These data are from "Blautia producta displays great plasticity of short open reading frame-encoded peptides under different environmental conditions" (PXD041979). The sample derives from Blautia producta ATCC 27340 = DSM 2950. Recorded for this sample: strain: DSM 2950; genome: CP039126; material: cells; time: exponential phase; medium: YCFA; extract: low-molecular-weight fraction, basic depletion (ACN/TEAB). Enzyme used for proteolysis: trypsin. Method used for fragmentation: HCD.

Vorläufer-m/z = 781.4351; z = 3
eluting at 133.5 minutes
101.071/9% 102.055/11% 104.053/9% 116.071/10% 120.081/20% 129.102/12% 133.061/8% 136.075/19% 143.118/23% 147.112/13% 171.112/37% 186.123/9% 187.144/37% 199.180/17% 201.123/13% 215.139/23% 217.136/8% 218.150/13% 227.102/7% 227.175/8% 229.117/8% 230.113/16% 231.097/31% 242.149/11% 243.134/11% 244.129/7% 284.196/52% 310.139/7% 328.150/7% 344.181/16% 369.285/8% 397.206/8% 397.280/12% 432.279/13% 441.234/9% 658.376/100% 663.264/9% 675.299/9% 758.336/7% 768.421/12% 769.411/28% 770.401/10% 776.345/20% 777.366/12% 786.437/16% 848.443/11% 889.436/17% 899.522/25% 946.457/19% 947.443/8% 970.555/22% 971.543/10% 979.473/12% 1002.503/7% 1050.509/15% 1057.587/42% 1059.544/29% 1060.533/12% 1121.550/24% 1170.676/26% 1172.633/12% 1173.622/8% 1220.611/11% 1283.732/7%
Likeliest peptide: AVLITN[Deamidated]SDMLILSALQPETIAK 90%
Modified residues: deamidation on N6; Formula: C104H180N24O34S; Calculated mass: 2341.2815 Da; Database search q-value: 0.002; Species: Blautia producta; Neutral mass: 2341.283 Da; Order taken from the database: A1-V2, T5-M9, P17-E18, T19-I20
Interpreted peaks:
147.112: y(1)
218.150: y(2)
432.279: y(4)
658.376: y(6)
786.437: y(7)
899.522: y(8)
970.555: y(9)
1057.587: y(10)
1170.676: y(11)
1283.732: y(12)
171.112: b(2)
284.196: b(3)
397.280: b(4)
946.457: b(9)
1059.544: b(10)
1172.633: b(11)
129.102: y(1)-H2O
201.123: y(2)-NH3
768.421: y(7)-H2O
769.411: y(7)-NH3
143.118: a(2)
369.285: a(4)
187.144: int IT-CO
199.180: int LI-CO
215.139: int IT
227.102: int PE
227.175: int LI
231.097: int ET
242.149: int LQ
310.139: int PET-H2O
328.150: int PET
344.181: int ETI
441.234: int PETI
101.071: Imm-Q
102.055: Imm-E
104.053: Imm-M